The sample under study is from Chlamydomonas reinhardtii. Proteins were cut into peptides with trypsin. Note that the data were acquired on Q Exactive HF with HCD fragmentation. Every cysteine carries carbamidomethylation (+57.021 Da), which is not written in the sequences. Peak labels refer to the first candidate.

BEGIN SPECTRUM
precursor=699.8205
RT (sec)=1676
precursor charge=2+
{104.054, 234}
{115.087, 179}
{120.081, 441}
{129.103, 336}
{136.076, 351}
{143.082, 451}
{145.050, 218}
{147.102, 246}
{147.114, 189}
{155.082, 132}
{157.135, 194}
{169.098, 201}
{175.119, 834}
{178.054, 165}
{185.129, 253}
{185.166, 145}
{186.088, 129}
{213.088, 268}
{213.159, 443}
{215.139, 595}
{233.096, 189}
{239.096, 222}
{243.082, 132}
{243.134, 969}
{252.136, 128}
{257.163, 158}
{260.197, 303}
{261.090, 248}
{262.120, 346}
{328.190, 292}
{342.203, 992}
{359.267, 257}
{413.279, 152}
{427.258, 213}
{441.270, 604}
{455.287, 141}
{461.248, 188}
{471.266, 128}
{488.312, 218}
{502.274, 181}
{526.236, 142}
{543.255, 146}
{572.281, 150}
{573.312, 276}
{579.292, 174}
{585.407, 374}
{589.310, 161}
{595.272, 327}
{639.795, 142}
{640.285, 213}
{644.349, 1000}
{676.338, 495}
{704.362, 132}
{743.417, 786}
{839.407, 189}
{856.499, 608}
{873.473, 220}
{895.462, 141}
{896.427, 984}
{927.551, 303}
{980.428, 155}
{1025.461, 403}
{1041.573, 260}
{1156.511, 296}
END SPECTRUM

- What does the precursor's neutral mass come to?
  From (m/z − 1.00728) × 2 we get 1397.626 Da.

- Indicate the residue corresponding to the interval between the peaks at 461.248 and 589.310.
  The peaks are 128.062 apart, matching glutamine (Q) with residue mass 128.059.

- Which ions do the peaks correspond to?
  y1: 175.12
y4: 461.25
y5: 589.31
y6: 676.34
y7: 839.41
y8: 896.43
y9: 1025.46
y10: 1156.51
b2: 243.13
y5-NH3: 572.28
a2: 215.14
Imm-M: 104.05
Imm-Y: 136.08

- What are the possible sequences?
  * LEMEGYSQAQSR, probability 99%